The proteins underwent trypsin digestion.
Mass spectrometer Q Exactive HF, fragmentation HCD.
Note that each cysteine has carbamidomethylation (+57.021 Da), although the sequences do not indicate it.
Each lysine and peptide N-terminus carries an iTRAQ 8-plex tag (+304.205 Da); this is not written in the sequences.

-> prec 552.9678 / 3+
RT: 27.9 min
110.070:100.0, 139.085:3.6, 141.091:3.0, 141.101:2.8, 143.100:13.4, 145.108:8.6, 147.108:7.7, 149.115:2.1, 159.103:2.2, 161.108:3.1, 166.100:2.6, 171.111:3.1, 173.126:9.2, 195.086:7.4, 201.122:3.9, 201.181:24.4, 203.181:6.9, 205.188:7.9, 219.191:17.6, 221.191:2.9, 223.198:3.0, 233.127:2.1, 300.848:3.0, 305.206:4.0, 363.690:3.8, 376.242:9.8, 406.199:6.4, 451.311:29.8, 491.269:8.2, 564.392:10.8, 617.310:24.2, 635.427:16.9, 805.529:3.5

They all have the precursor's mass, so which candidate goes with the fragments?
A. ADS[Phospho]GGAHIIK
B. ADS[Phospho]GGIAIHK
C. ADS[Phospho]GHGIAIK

Which one? C, ADS[Phospho]GHGIAIK. Ion matches (b and y): 4 for A, 3 for B and 6 for C.

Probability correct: 99%
Fragment matches: immonium H 110.070 | y1 451.311 | b4-98 617.310 | y3 635.427 | y2 564.392 | b1 376.242 | b2 491.269 | GH internal 195.086 | b6-98^2 406.199 | tag ion 305.206 | y5 805.529 | GI internal 171.111